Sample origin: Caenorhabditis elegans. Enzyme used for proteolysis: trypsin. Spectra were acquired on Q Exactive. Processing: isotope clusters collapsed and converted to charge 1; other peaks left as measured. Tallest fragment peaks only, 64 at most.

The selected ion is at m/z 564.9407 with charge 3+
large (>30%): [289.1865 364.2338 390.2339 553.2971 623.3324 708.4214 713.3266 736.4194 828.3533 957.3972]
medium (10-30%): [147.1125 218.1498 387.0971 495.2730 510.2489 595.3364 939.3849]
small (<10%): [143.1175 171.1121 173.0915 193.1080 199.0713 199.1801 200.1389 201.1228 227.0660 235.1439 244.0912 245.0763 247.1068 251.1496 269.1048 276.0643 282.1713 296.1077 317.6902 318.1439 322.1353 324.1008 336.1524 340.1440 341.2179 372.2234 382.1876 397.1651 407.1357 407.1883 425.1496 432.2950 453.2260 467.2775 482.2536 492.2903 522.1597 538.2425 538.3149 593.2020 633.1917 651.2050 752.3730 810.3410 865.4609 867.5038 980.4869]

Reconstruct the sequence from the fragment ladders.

The precursor sits at m/z 564.9407 with charge 3+, so the neutral mass is 1691.800 Da.

y fragments, read from the C-terminus, starting with one water and one proton (19.018):
y1 147.1125: +128.0947 = K
y2 218.1498: +71.0373 = A
y3 289.1865: +71.0367 = A
y4 390.2339: +101.0474 = T
y5 553.2971: +163.0632 = Y
y6 713.3266: +160.0295 = C(+57.02)
y7 828.3533: +115.0267 = D
y8 957.3972: +129.0439 = E
How far from the last y ion to MH+? 735.41 = residues left unassigned

For the b series, read from the N-terminus and start from a proton (1.007):
b ion 364.2338: +363.2265 = residues left unassigned
b ion 495.2730: +131.0392 = M
b ion 623.3324: +128.0594 = a gap, perhaps Q, or A + G
b ion 736.4194: +113.0870 = L/I
b ion 865.4609: +129.0415 = E
b ion 980.4869: +115.0260 = D

Putting the steps together: <363.2265>M<128.0594>LEDC(+57.02)YTAAK. This is not a full sequence. Leu and Ile weigh the same, so both are written L.

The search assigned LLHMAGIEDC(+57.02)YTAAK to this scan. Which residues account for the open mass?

LLH accounts for the 363.2265 gap (calc. 363.227).
AG accounts for the 128.0594 gap (calc. 128.059).
Peptide mass: 1691.801 Da (calculated).

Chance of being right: 0.99
What each peak is:
b6	623.3324
y7	828.3533
a7	708.4214
y4	390.2339
y5	553.2971
b7	736.4194
y6	713.3266
b3	364.2338
y8	957.3972
y3	289.1865
y2	218.1498
y8-H2O	939.3849
y1	147.1125
a6	595.3364
b4	495.2730
internal-ED-H2O	227.0660
internal-DC(+57.02)	276.0643
internal-GI-CO	143.1175
internal-HM	269.1048
internal-HMAG	397.1651
internal-TA	173.0915
b8	865.4609
y2-NH3	201.1228
y7-H2O	810.3410
b9	980.4869
a4	467.2775
internal-C(+57.02)YT-H2O	407.1357
internal-LH	251.1496
internal-HMA	340.1440
internal-C(+57.02)Y	324.1008
internal-ED	245.0763
y2-H2O	200.1389
internal-C(+57.02)YT	425.1496
internal-LHM	382.1876
internal-LHMA	453.2260
internal-YTA-H2O	318.1439
internal-C(+57.02)Y-CO	296.1077
a2	199.1801
internal-GI	171.1121
y4-H2O	372.2234
internal-YTA	336.1524